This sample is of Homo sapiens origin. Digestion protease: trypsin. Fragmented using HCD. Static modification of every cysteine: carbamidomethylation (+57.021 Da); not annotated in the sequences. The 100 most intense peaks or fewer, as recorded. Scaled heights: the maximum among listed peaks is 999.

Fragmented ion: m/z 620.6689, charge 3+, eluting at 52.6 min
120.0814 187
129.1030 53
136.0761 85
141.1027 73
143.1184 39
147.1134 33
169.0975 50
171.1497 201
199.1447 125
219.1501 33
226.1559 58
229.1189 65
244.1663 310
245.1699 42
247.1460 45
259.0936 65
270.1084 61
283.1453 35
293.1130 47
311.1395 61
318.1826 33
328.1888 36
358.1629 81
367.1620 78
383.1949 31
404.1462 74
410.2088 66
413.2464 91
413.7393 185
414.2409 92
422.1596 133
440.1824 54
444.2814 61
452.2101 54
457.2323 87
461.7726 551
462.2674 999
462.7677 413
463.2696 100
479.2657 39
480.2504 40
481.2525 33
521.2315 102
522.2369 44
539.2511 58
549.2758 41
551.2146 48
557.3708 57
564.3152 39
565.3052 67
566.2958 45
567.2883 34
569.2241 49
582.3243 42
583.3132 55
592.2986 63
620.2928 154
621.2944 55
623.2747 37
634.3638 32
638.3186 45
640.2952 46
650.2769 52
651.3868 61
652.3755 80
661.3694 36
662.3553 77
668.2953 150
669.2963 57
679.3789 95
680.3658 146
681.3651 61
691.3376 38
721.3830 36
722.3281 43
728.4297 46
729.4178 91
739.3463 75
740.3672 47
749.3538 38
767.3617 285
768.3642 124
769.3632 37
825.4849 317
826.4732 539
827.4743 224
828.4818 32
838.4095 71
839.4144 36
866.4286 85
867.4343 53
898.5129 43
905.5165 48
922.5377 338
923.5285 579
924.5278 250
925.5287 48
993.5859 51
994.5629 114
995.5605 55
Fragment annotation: y1 at 147.11, y2 at 244.17, y4 at 444.28, y5 at 557.37, y7 at 729.42, y8 at 826.47, y8²⁺ at 413.74, y9 at 923.53, y9²⁺ at 462.27, y10 at 994.56, b2 at 199.14, b3 at 328.19, b4 at 457.23, b6 at 767.36, b7 at 866.43, y1-H2O at 129.10, y2-H2O at 226.16, y9-H2O at 905.52, b6-H2O at 749.35, a2 at 171.15, int(AP-CO) at 141.10, int(AP) at 169.10, int(FV-CO) at 219.15, int(VE) at 229.12, int(FV) at 247.15, int(EE) at 259.09, int(PGN[+0.9840]) at 270.11, int(YF-CO) at 283.15, int(EY) at 293.11, int(YF) at 311.14, int(FVA) at 318.18, int(VEE) at 358.16, int(PPGN[+0.9840]) at 367.16, int(PGN[+0.9840]I) at 383.19, int(EEY-H2O) at 404.15, int(YFV) at 410.21, int(EEY) at 422.16, int(EYF) at 440.18, int(PPGN[+0.9840]I) at 480.25, int(EYFV) at 539.25, int(EEYF) at 569.22, int(PGN[+0.9840]ISL) at 583.31, Imm-F at 120.08, Imm-Y at 136.08, y2 13C at 245.17, y8²⁺ 13C at 414.24, y9²⁺ 13C at 462.77, y9²⁺ 13C2 at 463.27, b6 13C at 768.36, b6 13C2 at 769.36, y8 13C at 827.47, y8 13C2 at 828.48, b7 13C at 867.43, y9 13C at 924.53, y9 13C2 at 925.53, y10 13C at 995.56
Interpretation: VVEEYFVAPPGN[+0.9840]ISLPK - confident
Chemical formula: C88H134N18O26
Precursor mass error: +7.1 ppm
Matched intensity: 66%
Backbone bonds with an ion: 12 of 16
Protein: Glutamyl-tRNA(Gln) amidotransferase subunit C, mitochondrial (GATC, O43716)
Position in protein: 110-126
Species: Homo sapiens
Residues the ladder does not order: Y5-F6, G11-N12, S14-L15